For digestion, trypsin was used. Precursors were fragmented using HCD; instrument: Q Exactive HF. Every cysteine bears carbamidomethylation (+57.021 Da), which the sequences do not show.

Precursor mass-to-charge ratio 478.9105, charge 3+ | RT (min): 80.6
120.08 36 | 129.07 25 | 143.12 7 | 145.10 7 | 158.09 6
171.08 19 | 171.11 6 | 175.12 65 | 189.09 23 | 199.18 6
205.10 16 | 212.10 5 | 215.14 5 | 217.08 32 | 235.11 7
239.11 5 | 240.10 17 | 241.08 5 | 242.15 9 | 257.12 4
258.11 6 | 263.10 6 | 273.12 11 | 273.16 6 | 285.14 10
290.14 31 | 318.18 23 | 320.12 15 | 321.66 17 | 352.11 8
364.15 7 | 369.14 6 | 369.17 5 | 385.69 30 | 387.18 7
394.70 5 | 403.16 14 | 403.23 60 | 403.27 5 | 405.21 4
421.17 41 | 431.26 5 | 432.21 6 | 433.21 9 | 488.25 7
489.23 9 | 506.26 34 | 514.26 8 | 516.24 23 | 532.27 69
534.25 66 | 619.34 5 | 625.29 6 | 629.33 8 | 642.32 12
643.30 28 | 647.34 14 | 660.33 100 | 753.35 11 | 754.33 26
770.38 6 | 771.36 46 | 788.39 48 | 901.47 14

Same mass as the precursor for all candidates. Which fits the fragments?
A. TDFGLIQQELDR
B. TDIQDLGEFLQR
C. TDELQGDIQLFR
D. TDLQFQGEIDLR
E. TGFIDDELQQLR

The peptide is TDFGLIQQELDR (A).

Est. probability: 99%
Peak labels: y1+ +R at 175.12, y2+ +D at 290.14, y3+ +L at 403.23, y4+ +E at 532.27, y5+ +Q at 660.33, y6+ +Q at 788.39, y6++ at 394.70, y7+ +I at 901.47, b2+ +TD at 217.08, b3+ +F at 364.15, b4+ +G at 421.17, b5+ +L at 534.25, b6+ +I at 647.34, y1-NH3+ at 158.09, y2-NH3+ at 273.12, y4-H2O+ at 514.26, y5-H2O+ at 642.32, y5-NH3+ at 643.30, y5-H2O++ at 321.66, y6-H2O+ at 770.38, y6-NH3+ at 771.36, y6-H2O++ at 385.69, b4-H2O+ at 403.16, b5-H2O+ at 516.24, b6-H2O+ at 629.33, a2+ at 189.09, a5+ at 506.26, a6+ at 619.34, internal GL-CO at 143.12, internal GL at 171.11, internal FG at 205.10, internal DF-CO at 235.11, internal QE-H2O at 240.10, internal IQ at 242.15, internal QQ at 257.12, internal QE at 258.11, internal DF at 263.10, internal FGL at 318.18, internal DFG at 320.12, internal FGLI at 431.26, internal DFGL at 433.21, imm(F) at 120.08